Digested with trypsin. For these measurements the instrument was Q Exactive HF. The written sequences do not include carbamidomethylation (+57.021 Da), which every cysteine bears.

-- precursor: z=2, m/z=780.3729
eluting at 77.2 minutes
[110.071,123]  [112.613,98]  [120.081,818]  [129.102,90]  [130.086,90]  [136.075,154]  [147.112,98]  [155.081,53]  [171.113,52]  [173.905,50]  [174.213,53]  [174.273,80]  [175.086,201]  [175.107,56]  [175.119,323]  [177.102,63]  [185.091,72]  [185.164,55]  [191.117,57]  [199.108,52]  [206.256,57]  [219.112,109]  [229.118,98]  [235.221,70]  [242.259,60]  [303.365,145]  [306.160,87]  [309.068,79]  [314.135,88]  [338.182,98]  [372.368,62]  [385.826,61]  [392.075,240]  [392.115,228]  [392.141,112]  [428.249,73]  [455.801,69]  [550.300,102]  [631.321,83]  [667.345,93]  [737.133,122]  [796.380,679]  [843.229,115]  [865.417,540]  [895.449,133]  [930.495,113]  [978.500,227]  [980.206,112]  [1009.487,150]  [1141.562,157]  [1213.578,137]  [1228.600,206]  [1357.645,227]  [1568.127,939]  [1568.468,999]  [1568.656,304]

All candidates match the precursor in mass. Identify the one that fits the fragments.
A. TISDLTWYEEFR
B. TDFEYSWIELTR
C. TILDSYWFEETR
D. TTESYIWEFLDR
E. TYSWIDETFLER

Pick D, TTESYIWEFLDR. Matches (b and y ions) = 2 for A, 1 for B, 1 for C, 7 for D and 1 for E.

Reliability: very high
What each peak is: y1 = 175.119, y4 = 550.300, y6 = 865.417, y7 = 978.500, y8 = 1141.562, y9 = 1228.600, y10 = 1357.645, b2-H2O = 185.091, b3-H2O = 314.135, a2 = 175.107, imm(F) = 120.081, imm(Y) = 136.075
Further peaks fit a co-eluting peptide: LGEVVTTIPTIGFNVETVEYR (3+), giving b2 = 171.113, y2 = 338.182, y5 = 667.345, y6 = 796.380, y7 = 895.449, y8 = 1009.487, y10 = 1213.578